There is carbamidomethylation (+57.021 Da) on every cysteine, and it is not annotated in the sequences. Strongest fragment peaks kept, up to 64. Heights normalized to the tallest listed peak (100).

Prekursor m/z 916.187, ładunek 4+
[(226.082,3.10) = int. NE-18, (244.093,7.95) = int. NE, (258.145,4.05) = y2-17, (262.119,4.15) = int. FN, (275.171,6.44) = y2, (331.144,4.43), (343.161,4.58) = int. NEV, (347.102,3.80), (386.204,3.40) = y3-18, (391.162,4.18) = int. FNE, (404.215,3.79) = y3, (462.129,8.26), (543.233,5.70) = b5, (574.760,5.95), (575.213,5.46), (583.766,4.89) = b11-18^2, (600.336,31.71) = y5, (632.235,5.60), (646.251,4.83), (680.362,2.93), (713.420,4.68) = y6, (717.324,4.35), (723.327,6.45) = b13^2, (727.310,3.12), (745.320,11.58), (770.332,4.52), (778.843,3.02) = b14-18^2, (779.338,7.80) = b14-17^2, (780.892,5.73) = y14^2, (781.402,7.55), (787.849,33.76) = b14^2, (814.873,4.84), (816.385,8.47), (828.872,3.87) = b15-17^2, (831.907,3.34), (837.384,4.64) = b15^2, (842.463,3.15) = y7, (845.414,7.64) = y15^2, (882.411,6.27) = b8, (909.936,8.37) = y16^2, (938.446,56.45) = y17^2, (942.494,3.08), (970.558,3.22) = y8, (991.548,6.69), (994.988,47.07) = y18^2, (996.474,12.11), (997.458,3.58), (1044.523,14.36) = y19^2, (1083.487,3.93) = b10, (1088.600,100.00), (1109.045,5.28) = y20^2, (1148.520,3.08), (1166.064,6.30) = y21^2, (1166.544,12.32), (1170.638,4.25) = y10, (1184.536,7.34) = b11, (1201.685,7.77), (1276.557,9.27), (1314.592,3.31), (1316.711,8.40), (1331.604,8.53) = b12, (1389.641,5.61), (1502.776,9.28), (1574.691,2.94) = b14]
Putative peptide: NGFSHPELNSTFNEVIGEESSSEAEKEIPVEQK (confident)
Theoretical neutral mass: 3660.7067 Da
Matched intensity: 55%
Bond coverage: 19 of 32
Measured neutral mass: 3660.719 Da
Order not shown by the fragments: N1-H5, P6-L8, N9-S10, S20-E23, A24-E25, P29-V30, Q32-K33
Probably co-isolated: AVCGEDLPPLTYEQLK, 2+, precursor 916.96. Ions: b3 331.144, b6 632.235, y5 680.362, b7 745.320, y8 991.548, y9 1088.600, y10 1201.685, y11 1316.711, y13 1502.776

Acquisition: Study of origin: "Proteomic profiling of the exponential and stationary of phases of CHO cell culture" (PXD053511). Source species: Cricetulus griseus. Digestion protease: trypsin. The peptide ions were fragmented by HCD; the mass spectrometer was Orbitrap Eclipse.